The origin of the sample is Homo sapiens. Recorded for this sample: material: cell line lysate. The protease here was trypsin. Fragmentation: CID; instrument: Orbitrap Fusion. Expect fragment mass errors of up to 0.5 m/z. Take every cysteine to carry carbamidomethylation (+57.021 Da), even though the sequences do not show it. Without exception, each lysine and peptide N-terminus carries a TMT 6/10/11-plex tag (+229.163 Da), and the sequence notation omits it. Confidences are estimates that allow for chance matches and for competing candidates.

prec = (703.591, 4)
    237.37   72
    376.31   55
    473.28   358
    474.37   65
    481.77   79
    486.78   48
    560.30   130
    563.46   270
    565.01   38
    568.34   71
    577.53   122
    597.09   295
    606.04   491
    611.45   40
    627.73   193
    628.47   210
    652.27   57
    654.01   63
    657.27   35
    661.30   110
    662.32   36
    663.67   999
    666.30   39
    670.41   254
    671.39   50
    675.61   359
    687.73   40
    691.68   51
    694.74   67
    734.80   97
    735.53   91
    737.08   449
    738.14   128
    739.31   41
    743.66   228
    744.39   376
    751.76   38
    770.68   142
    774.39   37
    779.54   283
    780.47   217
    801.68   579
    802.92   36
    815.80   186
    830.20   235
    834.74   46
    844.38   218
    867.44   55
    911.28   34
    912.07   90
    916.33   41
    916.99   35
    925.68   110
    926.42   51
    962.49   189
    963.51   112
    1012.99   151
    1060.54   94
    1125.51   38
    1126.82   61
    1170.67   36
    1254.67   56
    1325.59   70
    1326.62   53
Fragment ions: 376.31 y1, 473.28 y2, 237.37 y2^2+, 560.30 y3, 675.61 y4, 577.53 y8^2+, 606.04 y9^2+, 670.41 y10^2+, 743.66 y11^2+, 779.54 y12^2+, 844.38 y13^2+, 925.68 y14^2+, 652.27 b4, 962.49 b6, 1125.51 b7, 563.46 b7^2+, 1254.67 b8, 1325.59 b9, 663.67 b9^2+, 737.08 b10^2+, 801.68 b11^2+, 830.20 b12^2+, 661.30 y10-H2O^2+, 734.80 y11-H2O^2+, 474.37 y2 iso1, 963.51 b6 iso1, 1326.62 b9 iso1
Suggested sequence: TAYSYFYEAFEGYDSIDSPK, 99%
Modified residues: only the fixed ones; Chemical formula: C126[13C]8H185N23[15N]2O41; Monoisotopic mass: 2810.3369 Da; Intensity explained: 64%; Backbone bonds with an ion: 12 of 19; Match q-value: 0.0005; Protein match: 26S proteasome non-ATPase regulatory subunit 11 (PSMD11, O00231); Protein positions: 227-246; Taxon: Homo sapiens; Measured neutral mass: 2810.335 Da